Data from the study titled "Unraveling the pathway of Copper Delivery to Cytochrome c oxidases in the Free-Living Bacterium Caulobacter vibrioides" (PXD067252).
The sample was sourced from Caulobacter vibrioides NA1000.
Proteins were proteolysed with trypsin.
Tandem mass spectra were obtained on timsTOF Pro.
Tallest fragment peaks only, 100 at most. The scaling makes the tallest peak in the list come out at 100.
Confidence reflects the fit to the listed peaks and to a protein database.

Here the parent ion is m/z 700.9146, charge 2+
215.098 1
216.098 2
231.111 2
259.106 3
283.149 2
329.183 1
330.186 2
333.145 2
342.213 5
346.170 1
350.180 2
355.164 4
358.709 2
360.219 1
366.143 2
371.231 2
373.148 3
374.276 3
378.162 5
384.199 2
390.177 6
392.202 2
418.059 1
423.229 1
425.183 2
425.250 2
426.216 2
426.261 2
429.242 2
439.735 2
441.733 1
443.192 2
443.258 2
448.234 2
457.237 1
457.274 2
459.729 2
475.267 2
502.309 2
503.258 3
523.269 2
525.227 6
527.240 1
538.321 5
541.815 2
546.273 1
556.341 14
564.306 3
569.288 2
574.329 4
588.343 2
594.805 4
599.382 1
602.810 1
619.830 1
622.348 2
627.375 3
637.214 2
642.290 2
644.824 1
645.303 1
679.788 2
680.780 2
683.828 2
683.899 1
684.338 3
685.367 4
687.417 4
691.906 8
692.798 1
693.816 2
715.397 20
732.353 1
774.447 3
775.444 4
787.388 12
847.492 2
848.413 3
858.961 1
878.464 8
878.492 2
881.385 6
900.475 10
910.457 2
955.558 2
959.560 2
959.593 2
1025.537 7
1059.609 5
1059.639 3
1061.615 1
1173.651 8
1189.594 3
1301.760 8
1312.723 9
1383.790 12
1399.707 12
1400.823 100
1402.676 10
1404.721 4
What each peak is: 574.329 -> y5 | 687.417 -> y6 | 774.447 -> y7 | 1059.609 -> y10 | 1173.651 -> y11 | 1301.760 -> y12 | 342.213 -> b3 | 443.258 -> b4 | 556.341 -> b5 | 627.375 -> b6 | 955.558 -> b9 | 429.242 -> y4-NH3 | 425.250 -> b4-H2O | 599.382 -> a6 | 691.906 -> prec-H2O 2+ | 1400.823 -> prec
Rank 1: VKNTLASIQSIAR (confidence 99%)
Modifications: none
Elemental formula: C60H109N19O19
Calculated monoisotopic mass: 1399.8147 Da
Precursor error: -0.0 ppm
Intensity explained: 39%
Bonds covered: 9 of 12
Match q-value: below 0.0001
Measured neutral mass: 1399.815 Da
Probable co-eluting peptide: FQNILSPEQQAK/2 at m/z 701.87, with 390.177 -> b3 | 503.258 -> b4 | 787.388 -> y7 | 900.475 -> y8